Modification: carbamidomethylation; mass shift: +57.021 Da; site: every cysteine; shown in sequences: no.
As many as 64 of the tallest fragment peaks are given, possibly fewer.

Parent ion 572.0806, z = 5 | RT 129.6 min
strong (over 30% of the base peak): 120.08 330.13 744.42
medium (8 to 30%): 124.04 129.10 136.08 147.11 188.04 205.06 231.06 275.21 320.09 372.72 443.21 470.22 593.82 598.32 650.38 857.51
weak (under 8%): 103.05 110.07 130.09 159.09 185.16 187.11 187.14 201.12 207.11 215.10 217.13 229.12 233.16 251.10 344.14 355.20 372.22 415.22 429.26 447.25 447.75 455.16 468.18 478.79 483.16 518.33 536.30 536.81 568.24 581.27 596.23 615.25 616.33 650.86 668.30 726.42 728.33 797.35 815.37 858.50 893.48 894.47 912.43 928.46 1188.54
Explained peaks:
y1+ 147.11
y2+ 275.21
y4+ 518.33
y6+ 744.42
y6++ 372.72
y7+ 857.51
y7++ 429.26
y8++ 478.79
y9++ 536.30
y10++ 593.82
b2+ 205.06
b3+ 320.09
b4+ 483.16
b5+ 596.23
y1-H2O+ 129.10
y1-NH3+ 130.09
y3-H2O+ 372.22
y3-NH3++ 187.11
y6-H2O+ 726.42
a4+ 455.16
a5+ 568.24
internal-LS 201.12
internal-DV 215.10
internal-DL 229.12
internal-DD 231.06
internal-DDV 330.13
internal-LDD 344.14
internal-PEK 355.20
internal-LDDV 443.21
internal-SQHD 468.18
internal-PEKD 470.22
internal-PEKDK 598.32
H immonium 110.07
F immonium 120.08
Y immonium 136.08
y9++ M+1 536.81
Top hit: GM[+15.9949]DYLFSQHDLSFLDDVIPEKDKK [secure]
Mods: oxidation on M2; Chemical formula: C128H194N30O42S; Theoretical neutral mass: 2855.3688 Da; Share of listed intensity explained: 76%; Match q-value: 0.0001; Protein: Electrogenic sodium bicarbonate cotransporter 1 (Slc4a4, O88343); Residues: 989-1012; Taxon: Mus musculus; Measured neutral mass: 2855.367 Da; Stretches of unproven order: G1-M2, F6-L14, P19-E20, K21-D22

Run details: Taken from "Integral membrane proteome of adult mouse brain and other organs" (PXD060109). Taxonomy: Mus musculus. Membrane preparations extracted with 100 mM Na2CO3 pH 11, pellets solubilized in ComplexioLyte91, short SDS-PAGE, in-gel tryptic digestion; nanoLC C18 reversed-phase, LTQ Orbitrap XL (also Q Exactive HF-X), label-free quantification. Sample details: genotype: wild type; material: kidney; extract: integral membrane fraction (carbonate-extracted); time: adult. The enzyme used for digestion was trypsin.